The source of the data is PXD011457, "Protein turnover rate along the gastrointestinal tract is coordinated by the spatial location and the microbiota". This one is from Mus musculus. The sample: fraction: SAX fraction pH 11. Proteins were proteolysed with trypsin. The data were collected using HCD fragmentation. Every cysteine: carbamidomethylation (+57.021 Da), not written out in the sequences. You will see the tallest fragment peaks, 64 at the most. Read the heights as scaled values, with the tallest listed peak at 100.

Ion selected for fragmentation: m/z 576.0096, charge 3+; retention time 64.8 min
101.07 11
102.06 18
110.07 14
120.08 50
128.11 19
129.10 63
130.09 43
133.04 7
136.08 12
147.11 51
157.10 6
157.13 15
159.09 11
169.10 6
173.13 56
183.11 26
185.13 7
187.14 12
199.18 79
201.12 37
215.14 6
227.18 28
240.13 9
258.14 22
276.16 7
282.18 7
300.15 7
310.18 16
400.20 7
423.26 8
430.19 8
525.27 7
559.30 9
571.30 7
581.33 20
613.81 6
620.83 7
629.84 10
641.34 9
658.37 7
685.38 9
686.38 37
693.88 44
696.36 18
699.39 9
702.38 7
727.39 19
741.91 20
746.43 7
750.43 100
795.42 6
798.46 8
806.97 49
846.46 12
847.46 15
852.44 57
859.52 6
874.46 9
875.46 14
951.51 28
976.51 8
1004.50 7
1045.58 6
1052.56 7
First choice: ILIANRGEIACRVIK (99%)
PTMs: only the fixed ones
Identified fragments: 102.06 immonium E, 129.10 y1-H2O, 130.09 y1-NH3, 133.04 immonium C(cam), 147.11 y1, 199.18 a2, 227.18 b2, 300.15 internal GEI, 658.37 y11^2, 685.38 y12-NH3^2, 693.88 y12^2, 741.91 y13-NH3^2, 746.43 y6, 750.43 y13^2, 798.46 y14-NH3^2, 806.97 y14^2, 859.52 y7, 1045.58 y9